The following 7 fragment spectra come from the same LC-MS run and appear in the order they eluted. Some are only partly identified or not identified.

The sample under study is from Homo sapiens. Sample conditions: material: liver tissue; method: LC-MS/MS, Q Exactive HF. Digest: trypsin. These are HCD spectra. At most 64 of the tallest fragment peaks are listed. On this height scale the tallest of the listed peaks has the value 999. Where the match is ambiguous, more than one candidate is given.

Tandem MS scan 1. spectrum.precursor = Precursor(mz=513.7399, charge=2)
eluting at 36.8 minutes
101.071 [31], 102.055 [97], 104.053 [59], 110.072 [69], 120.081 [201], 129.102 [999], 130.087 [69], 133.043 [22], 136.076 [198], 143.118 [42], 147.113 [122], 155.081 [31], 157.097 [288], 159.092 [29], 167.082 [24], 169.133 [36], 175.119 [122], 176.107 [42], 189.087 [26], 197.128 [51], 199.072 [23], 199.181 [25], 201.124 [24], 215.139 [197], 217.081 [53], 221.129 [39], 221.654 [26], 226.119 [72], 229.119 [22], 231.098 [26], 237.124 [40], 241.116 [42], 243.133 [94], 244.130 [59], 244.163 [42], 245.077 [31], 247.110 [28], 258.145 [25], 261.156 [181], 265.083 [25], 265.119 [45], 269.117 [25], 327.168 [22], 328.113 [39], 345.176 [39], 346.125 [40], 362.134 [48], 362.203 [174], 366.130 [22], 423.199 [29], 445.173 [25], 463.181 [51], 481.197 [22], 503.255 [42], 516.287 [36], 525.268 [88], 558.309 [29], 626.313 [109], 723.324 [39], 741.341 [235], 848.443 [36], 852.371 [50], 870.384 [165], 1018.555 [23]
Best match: [Carbamyl]-LEDTYTNK (99%)
Peaks accounted for: y1 = 147.11 | y2 = 261.16 | y3 = 362.20 | y4 = 525.27 | y5 = 626.31 | y6 = 741.34 | y7 = 870.38 | b1 = 157.10 | y1-NH3 = 130.09 | y2-NH3 = 244.13 | y3-NH3 = 345.18 | y6-H2O = 723.32 | y7-H2O = 852.37 | a1 = 129.10 | a2 = 258.15 | internal-DT-CO = 189.09 | internal-DT-H2O = 199.07 | internal-DT = 217.08 | internal-TY-CO = 237.12 | internal-ED = 245.08 | internal-TY-H2O = 247.11 | internal-TY = 265.12 | internal-EDT-H2O = 328.11 | internal-EDT = 346.13 | Imm-E = 102.06 | Imm-Y = 136.08

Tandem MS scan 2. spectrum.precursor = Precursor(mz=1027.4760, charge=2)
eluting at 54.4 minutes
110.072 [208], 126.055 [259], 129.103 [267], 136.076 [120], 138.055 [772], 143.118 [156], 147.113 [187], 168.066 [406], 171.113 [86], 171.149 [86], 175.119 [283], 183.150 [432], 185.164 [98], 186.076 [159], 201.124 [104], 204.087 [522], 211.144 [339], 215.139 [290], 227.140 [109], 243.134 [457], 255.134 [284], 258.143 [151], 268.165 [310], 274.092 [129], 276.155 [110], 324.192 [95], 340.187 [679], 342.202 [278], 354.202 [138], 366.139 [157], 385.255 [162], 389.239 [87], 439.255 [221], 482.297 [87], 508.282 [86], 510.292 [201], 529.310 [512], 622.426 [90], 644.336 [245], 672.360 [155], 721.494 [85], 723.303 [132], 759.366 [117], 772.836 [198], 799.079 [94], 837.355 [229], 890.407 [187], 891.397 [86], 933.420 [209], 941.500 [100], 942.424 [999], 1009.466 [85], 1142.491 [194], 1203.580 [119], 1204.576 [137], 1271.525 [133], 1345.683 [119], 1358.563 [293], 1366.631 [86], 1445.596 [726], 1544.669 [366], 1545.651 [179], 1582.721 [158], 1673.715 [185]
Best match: GLPLEVSSEDHMDDGSPIR (99%)
Peaks accounted for: y1 = 175.12 | y3 = 385.26 | y5 = 529.31 | y6 = 644.34 | y7 = 759.37 | y8 = 890.41 | y10 = 1142.49 | y11 = 1271.53 | y12 = 1358.56 | y13 = 1445.60 | y13++ = 723.30 | y14 = 1544.67 | y14++ = 772.84 | y15 = 1673.72 | y15++ = 837.36 | y17++ = 942.42 | b2 = 171.11 | b3 = 268.17 | b5 = 510.29 | y17-H2O++ = 933.42 | a2 = 143.12 | a5 = 482.30 | internal-LP-CO = 183.15 | internal-LP = 211.14 | internal-LE-CO = 215.14 | internal-LE = 243.13 | internal-LEV-H2O = 324.19 | internal-PLE = 340.19 | internal-LEV = 342.20 | internal-PLEV = 439.26 | Imm-H = 110.07

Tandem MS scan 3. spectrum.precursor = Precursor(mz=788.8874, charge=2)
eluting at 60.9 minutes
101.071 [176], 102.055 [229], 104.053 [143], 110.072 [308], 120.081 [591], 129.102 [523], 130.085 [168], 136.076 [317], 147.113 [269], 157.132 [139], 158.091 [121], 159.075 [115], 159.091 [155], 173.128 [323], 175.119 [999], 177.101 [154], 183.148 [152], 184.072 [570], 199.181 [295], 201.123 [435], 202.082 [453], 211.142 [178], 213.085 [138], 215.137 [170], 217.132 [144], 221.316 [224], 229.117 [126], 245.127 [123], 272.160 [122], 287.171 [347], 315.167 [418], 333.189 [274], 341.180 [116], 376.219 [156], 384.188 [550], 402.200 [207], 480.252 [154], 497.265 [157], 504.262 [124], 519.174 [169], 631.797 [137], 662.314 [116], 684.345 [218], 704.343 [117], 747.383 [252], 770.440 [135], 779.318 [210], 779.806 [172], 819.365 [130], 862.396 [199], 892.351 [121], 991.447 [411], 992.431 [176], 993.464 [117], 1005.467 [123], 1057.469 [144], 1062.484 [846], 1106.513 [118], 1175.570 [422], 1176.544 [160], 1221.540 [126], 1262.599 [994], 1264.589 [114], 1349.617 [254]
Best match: [Carbamyl]-SAISIAEDEEWKR (65%); alternatively [Carbamyl]-SAISLAEDEEWKR (30%)
Peaks accounted for, taking the likeliest candidate: y1 = 175.12 | y5 = 747.38 | y6 = 862.40 | y7 = 991.45 | y8 = 1062.48 | y9 = 1175.57 | y10 = 1262.60 | y10++ = 631.80 | b2 = 202.08 | b3 = 315.17 | b4 = 402.20 | y1-NH3 = 158.09 | b2-H2O = 184.07 | b4-H2O = 384.19 | b5-H2O = 497.27 | a3 = 287.17 | internal-IS-CO = 173.13 | internal-IS = 201.12 | internal-AIS = 272.16 | Imm-E = 102.06 | Imm-W = 159.09

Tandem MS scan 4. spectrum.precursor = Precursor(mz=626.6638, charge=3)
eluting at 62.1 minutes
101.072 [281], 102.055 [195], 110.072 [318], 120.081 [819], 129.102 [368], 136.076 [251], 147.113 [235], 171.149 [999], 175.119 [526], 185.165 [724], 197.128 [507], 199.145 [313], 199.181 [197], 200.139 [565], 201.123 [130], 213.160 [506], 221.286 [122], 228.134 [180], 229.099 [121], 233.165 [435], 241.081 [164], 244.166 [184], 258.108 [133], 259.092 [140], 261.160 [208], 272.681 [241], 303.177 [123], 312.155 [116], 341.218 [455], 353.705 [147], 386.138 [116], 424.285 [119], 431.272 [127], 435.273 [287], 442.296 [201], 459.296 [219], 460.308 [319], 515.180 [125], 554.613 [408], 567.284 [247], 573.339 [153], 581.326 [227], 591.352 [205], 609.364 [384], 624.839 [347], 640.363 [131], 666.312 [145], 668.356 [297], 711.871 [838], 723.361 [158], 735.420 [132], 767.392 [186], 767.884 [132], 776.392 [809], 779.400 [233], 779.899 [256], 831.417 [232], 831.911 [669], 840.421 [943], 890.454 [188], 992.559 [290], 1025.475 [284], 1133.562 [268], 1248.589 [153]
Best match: VVQESSSGGLLDRDLFR (99%)
Peaks accounted for: y1 = 175.12 | y3 = 435.27 | y5++ = 353.71 | y10++ = 581.33 | y11++ = 624.84 | y12++ = 668.36 | y13++ = 711.87 | y14++ = 776.39 | y15++ = 840.42 | b2 = 199.15 | y14-H2O++ = 767.39 | y14-NH3++ = 767.88 | y15-H2O++ = 831.42 | y15-NH3++ = 831.91 | a2 = 171.15 | internal-GGL = 228.13 | internal-GGLL = 341.22 | Imm-Q = 101.07 | Imm-E = 102.06 | Imm-F = 120.08

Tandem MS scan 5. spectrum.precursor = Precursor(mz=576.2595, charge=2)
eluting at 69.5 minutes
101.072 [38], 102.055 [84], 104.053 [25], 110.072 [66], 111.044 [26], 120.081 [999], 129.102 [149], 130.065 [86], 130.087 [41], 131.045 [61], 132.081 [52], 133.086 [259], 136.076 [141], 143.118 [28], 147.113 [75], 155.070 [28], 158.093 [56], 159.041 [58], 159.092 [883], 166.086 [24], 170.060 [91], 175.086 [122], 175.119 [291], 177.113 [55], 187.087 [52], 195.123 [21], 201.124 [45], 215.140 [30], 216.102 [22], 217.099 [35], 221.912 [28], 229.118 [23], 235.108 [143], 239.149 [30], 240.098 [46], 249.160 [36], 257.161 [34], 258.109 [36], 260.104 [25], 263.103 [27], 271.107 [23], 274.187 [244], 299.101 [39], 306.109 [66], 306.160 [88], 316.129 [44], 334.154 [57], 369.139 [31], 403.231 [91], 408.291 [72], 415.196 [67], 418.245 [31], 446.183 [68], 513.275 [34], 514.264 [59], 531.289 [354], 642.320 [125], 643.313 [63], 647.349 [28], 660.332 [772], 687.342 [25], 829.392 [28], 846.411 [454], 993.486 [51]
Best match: [Carbamyl]-DFWEQEVR (99%)
Peaks accounted for: y1 = 175.12 | y2 = 274.19 | y3 = 403.23 | y4 = 531.29 | y5 = 660.33 | y6 = 846.41 | y7 = 993.49 | b1 = 159.04 | b2 = 306.11 | y1-NH3 = 158.09 | y2-NH3 = 257.16 | y4-H2O = 513.28 | y4-NH3 = 514.26 | y5-H2O = 642.32 | y6-NH3 = 829.39 | y6-NH3++ = 415.20 | a1 = 131.05 | internal-EV-CO = 201.12 | internal-EV = 229.12 | internal-EQ-H2O = 240.10 | internal-EQ = 258.11 | internal-FW-CO = 306.16 | internal-WE = 316.13 | internal-FW = 334.15 | Imm-Q = 101.07 | Imm-E = 102.06 | Imm-F = 120.08 | Imm-W = 159.09

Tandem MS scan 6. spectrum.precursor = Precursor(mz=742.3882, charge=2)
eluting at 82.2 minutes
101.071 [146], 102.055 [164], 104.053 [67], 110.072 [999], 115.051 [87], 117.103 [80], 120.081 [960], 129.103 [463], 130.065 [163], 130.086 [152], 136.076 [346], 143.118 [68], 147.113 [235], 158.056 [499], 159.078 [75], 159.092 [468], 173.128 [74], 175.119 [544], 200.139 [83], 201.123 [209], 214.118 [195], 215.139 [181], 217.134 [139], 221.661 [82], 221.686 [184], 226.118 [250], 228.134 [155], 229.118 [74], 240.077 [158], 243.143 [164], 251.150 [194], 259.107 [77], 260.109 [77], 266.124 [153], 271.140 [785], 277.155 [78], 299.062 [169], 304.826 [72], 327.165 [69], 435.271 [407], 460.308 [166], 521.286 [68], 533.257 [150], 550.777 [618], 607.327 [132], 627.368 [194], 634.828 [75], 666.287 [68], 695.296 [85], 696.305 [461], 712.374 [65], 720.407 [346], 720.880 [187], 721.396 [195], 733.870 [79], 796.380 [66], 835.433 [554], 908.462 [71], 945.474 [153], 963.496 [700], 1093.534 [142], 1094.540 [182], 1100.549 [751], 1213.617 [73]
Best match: [Carbamyl]-NLLHQDAVDLFR (99%)
Peaks accounted for: y1 = 175.12 | y3 = 435.27 | y6 = 720.41 | y7 = 835.43 | y8 = 963.50 | y9 = 1100.55 | y9++ = 550.78 | y10 = 1213.62 | y10++ = 607.33 | b1 = 158.06 | b2 = 271.14 | b4 = 521.29 | y8-H2O = 945.47 | a2 = 243.14 | precursor-NH3++ = 733.87 | internal-DL-CO = 201.12 | internal-DL = 229.12 | internal-LH = 251.15 | internal-HQ = 266.12 | Imm-Q = 101.07 | Imm-H = 110.07 | Imm-F = 120.08

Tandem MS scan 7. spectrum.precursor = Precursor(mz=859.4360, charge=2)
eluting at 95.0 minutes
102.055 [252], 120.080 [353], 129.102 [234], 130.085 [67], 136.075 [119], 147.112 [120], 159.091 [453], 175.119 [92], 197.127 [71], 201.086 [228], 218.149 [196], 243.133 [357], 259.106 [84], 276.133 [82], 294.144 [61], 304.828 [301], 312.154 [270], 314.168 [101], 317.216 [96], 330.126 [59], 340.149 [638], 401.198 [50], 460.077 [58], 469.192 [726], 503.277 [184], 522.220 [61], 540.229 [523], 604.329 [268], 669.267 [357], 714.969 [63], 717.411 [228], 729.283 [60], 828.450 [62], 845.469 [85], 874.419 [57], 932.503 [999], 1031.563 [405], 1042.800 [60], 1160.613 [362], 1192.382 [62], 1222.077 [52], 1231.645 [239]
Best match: QDLEAEVSQLTGEVAK as its M+1 isotope (85%); alternatively Q[Deamidated]DLEAEVSQLTGEVAK (5%)
Peaks accounted for, taking the likeliest candidate: y1 = 147.11 | y2 = 218.15 | y3 = 317.22 | y5 = 503.28 | y6 = 604.33 | y7 = 717.41 | y8 = 845.47 | y9 = 932.50 | y10 = 1031.56 | y11 = 1160.61 | y12 = 1231.65 | y1-H2O = 129.10 | y1-NH3 = 130.09 | b3-NH3 = 340.15 | b4-NH3 = 469.19 | b5-NH3 = 540.23 | b6-NH3 = 669.27 | internal-EA = 201.09 | internal-LE = 243.13 | internal-LEA = 314.17 | internal-EAE = 330.13 | internal-LTGE = 401.20 | Imm-E = 102.06